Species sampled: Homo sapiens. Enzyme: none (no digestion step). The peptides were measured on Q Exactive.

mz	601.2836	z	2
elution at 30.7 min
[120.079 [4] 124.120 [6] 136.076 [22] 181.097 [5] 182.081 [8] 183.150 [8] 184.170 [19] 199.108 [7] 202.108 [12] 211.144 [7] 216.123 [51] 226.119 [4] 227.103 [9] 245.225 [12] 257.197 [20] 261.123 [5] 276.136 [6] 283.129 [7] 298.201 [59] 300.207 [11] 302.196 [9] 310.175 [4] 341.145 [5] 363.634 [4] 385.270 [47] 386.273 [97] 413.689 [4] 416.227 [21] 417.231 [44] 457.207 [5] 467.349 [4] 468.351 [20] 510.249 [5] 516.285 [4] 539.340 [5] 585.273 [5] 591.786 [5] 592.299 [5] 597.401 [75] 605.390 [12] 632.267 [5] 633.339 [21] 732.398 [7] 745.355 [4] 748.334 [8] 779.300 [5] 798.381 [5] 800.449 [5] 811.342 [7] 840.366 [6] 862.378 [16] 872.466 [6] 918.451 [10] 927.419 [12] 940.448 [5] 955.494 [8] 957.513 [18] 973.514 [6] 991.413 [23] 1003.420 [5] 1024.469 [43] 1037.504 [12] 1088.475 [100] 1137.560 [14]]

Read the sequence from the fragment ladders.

The neutral mass is 1200.553 Da for the 2+ precursor at m/z 601.2836.

y series, reading in from the C-terminus, initial value water plus a proton (19.018):
y1 182.081: +163.063 = Y
y2 310.175: +128.094 = K
y3 457.207: +147.032 = M(+15.99)
y4 585.273: +128.066 = Q
y5 748.334: +163.061 = Y
y6 862.378: +114.044 = N
y7 991.413: +129.035 = E
y8 1088.475: +97.062 = P
What remains between the final y ion and the whole peptide (MH+)? 113.08 = L/I

b series (read from the N-terminus; start 1.007, a proton):
b2 211.144: +210.137 = a gap, perhaps L/I + P
b ion 745.355: +534.211 = an unread stretch
Last b -> MH+ - H2O (whole peptide): 438.19 = an unread stretch

It matches LPENYQM[Oxidation]KY, which is 1200.549 Da by calculation. Caveat: nothing in these steps tells L from I.

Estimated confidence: almost certain, 99%
Assignments: 1088.475 [y8]; 1024.469 [y8-CH4SO]; 991.413 [y7]; 136.076 [Imm-Y]; 862.378 [y6]; 927.419 [y7-CH4SO]; 182.081 [y1]; 183.150 [a2]; 748.334 [y5]; 211.144 [b2]; 798.381 [y6-CH4SO]; 341.145 [int PEN]; 779.300 [int PENYQM[Oxidation]]; 585.273 [y4]; 632.267 [int PENYQ]; 457.207 [y3]; 310.175 [y2]; 745.355 [b6]